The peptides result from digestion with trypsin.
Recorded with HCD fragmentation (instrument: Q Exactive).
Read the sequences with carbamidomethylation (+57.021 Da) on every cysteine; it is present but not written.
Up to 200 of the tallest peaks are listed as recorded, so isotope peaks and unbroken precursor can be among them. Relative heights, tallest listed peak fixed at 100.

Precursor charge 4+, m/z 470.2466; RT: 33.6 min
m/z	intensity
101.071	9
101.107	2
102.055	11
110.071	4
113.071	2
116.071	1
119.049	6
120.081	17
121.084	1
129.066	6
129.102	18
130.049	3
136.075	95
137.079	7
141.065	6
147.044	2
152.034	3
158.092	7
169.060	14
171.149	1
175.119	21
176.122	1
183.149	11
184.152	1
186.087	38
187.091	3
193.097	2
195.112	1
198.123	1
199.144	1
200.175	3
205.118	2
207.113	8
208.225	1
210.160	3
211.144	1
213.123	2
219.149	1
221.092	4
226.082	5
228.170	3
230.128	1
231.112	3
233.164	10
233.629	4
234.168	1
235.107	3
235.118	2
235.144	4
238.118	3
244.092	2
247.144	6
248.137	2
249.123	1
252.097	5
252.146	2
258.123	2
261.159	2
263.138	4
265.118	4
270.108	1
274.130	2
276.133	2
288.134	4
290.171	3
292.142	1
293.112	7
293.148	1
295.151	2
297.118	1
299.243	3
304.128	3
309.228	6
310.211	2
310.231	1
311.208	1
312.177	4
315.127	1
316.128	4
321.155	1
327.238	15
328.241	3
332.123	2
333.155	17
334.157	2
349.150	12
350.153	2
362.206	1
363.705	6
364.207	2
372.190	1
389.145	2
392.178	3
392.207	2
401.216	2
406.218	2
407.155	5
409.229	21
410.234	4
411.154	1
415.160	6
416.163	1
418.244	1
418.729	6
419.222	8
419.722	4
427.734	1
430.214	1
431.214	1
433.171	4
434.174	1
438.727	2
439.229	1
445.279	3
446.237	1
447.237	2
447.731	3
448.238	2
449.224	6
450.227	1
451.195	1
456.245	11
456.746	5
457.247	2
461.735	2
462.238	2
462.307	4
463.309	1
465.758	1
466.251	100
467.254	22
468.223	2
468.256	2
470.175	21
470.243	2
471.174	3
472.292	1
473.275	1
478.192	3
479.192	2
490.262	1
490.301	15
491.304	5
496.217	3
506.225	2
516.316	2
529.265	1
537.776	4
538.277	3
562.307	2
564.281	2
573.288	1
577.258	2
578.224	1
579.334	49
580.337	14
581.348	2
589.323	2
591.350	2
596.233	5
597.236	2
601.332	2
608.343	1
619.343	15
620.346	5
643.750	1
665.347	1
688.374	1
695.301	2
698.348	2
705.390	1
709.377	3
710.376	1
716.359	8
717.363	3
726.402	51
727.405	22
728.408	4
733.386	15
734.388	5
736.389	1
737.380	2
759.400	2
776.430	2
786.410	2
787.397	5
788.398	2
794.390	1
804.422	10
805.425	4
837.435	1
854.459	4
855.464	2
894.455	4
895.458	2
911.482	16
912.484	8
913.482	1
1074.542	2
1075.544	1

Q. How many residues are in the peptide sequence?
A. Residues: 16.

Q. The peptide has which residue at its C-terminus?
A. Arginine [R].

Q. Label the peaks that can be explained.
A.
175.119: y(1) +R
312.177: y(2) +H
409.229: y(3) +P
205.118: y(3)^2+
466.251: y(4) +G
233.629: y(4)^2+
579.334: y(5) +I
290.171: y(5)^2+
726.402: y(6) +F
363.705: y(6)^2+
854.459: y(7) +Q
427.734: y(7)^2+
911.482: y(8) +G
456.245: y(8)^2+
1074.542: y(9) +Y
537.776: y(9)^2+
228.170: b(2) +KV
327.238: b(3) +V
490.301: b(4) +Y
619.343: b(5) +E
733.386: b(6) +N
804.422: b(7) +A
158.092: y(1)-NH3
295.151: y(2)-NH3
392.207: y(3)-NH3
448.238: y(4)-H2O
449.224: y(4)-NH3
562.307: y(5)-NH3
709.377: y(6)-NH3
837.435: y(7)-NH3
419.222: y(7)-NH3^2+
894.455: y(8)-NH3
447.731: y(8)-NH3^2+
529.265: y(9)-NH3^2+
210.160: b(2)-H2O
211.144: b(2)-NH3
309.228: b(3)-H2O
310.211: b(3)-NH3
472.292: b(4)-H2O
473.275: b(4)-NH3
601.332: b(5)-H2O
716.359: b(6)-NH3
786.410: b(7)-H2O
787.397: b(7)-NH3
698.348: b(12)-NH3^2+
101.107: a(1)
200.175: a(2)
299.243: a(3)
462.307: a(4)
591.350: a(5)
705.390: a(6)
776.430: a(7)
470.243: parent^4+
171.149: int. VV-CO
186.087: int. NA
193.097: int. YG-CO
199.144: int. VV
207.113: int. AY-CO
221.092: int. YG
226.082: int. EN-H2O
233.164: int. FI-CO
235.107: int. AY
235.118: int. PH
235.144: int. VY-CO
244.092: int. EN
248.137: int. QF-CO
261.159: int. FI
263.138: int. VY
265.118: int. YE-CO
276.133: int. QF
292.142: int. GPH
293.112: int. YE
297.118: int. ENA-H2O
315.127: int. ENA
333.155: int. GQF
349.150: int. NAY
362.206: int. VVY
389.145: int. YEN-H2O
392.178: int. VYE
407.155: int. YEN
446.237: int. GQFI
478.192: int. YENA
496.217: int. YGQF
506.225: int. VYEN
101.071: immonium Q
102.055: immonium E
110.071: immonium H
120.081: immonium F
136.075: immonium Y
121.084: immonium F 13C
137.079: immonium Y 13C
176.122: y(1) 13C
187.091: int. NA 13C
234.168: int. FI-CO 13C
310.231: b(3)-H2O 13C
328.241: b(3) 13C
334.157: int. GQF 13C
350.153: int. NAY 13C
364.207: y(6)^2+ 13C
410.234: y(3) 13C
419.722: y(7)-NH3^2+ 13C
450.227: y(4)-NH3 13C
456.746: y(8)^2+ 13C
457.247: y(8)^2+ 13C2
463.309: a(4) 13C
467.254: y(4) 13C
468.256: y(4) 13C2
479.192: int. YENA 13C
491.304: b(4) 13C
538.277: y(9)^2+ 13C
580.337: y(5) 13C
620.346: b(5) 13C
710.376: y(6)-NH3 13C
717.363: b(6)-NH3 13C
727.405: y(6) 13C
728.408: y(6) 13C2
734.388: b(6) 13C
788.398: b(7)-NH3 13C
805.425: b(7) 13C
855.464: y(7) 13C
895.458: y(8)-NH3 13C
912.484: y(8) 13C
913.482: y(8) 13C2
1075.544: y(9) 13C

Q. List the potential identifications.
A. KVVYENAYGQFIGPHR (very high)

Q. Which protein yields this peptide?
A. Thioredoxin reductase 1, cytoplasmic (TXNRD1, Q16881), residues 274 to 289.

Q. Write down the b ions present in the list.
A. b2, b3, b4, b5, b6 and b7.